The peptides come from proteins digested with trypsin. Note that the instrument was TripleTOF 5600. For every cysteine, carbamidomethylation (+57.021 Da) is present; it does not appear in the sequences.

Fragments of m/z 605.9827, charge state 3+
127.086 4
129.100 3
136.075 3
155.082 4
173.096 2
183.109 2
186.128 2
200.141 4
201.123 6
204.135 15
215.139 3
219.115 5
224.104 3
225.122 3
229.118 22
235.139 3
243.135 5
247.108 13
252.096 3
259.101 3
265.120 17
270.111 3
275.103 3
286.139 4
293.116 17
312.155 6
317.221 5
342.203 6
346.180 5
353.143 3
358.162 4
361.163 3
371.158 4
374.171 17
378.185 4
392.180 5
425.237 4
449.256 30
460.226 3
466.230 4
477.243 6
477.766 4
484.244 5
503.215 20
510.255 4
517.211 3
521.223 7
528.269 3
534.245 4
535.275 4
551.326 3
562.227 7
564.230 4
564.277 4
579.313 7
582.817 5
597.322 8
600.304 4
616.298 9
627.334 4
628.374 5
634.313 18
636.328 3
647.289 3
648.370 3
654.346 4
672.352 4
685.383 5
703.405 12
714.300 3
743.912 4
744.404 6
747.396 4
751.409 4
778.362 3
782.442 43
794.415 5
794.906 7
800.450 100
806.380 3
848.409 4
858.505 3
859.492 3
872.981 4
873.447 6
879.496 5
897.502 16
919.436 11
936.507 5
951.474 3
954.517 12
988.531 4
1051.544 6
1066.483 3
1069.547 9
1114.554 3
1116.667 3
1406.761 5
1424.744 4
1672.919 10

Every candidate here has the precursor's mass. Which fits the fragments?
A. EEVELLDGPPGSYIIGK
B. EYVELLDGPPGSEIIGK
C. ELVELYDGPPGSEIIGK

B fits best.

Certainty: firm
Peak annotations:
internal GP-CO 127.086
Y immonium 136.075
internal GP 155.082
internal VE-CO 201.123
y2+ 204.135
internal EL-CO 215.139
internal EL-H2O 225.122
internal VE 229.118
internal EL 243.135
a2+ 265.120
b2-H2O+ 275.103
internal LDG 286.139
b2+ 293.116
y3+ 317.221
internal VEL 342.203
internal PGSE 371.158
b3-H2O+ 374.171
b3+ 392.180
y9++ 449.256
y10++ 477.766
b4-H2O+ 503.215
b4+ 521.223
y11++ 535.275
y12-H2O++ 582.817
internal PGSEII 597.322
parent-NH3+++ 600.304
b5-H2O+ 616.298
y6-H2O+ 628.374
b5+ 634.313
y13++ 648.370
y7-H2O+ 685.383
y7+ 703.405
b6+ 747.396
y8-H2O+ 782.442
y8+ 800.450
y9-H2O+ 879.496
y9+ 897.502
b8+ 919.436
y10-H2O+ 936.507
y10+ 954.517
y11-H2O+ 1051.544
y11+ 1069.547
y14-H2O+ 1406.761
y14+ 1424.744